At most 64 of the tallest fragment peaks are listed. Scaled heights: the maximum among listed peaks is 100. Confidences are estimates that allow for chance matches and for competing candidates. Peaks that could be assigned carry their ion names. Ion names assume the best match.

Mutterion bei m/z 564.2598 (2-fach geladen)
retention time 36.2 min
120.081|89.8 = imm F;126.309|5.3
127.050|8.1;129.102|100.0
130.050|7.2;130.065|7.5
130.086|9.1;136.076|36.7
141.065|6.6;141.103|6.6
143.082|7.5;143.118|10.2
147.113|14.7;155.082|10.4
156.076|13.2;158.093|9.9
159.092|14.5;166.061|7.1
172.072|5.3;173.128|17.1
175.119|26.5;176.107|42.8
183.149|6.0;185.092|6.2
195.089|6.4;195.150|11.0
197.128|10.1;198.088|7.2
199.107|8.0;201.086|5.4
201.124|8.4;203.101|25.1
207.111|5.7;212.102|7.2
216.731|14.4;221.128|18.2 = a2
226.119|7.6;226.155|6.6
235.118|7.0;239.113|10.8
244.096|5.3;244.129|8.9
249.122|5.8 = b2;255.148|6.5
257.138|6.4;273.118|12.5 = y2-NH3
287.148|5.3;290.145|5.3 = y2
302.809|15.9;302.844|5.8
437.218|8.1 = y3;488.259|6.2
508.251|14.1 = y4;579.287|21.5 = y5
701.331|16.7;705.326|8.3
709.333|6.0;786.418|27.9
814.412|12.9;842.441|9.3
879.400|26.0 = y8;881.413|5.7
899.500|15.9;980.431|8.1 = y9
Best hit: FTGNEAAFRD - fairly confident
Formula: C49H70N14O17; Calculated monoisotopic mass: 1126.5043 Da; Matched intensity: 23%; Cleavages seen: 6 of 9; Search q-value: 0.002; Precursor neutral mass: 1126.505 Da

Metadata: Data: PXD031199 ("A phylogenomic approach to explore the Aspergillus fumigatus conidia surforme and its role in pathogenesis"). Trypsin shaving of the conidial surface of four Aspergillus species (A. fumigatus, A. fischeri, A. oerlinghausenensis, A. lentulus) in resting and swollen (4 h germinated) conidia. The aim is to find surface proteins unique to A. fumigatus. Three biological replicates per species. Conditions of this sample: material: conidial surface peptides (trypsin shaving); medium: potato dextrose agar. Cleavage enzyme: trypsin. Run on Q Exactive HF.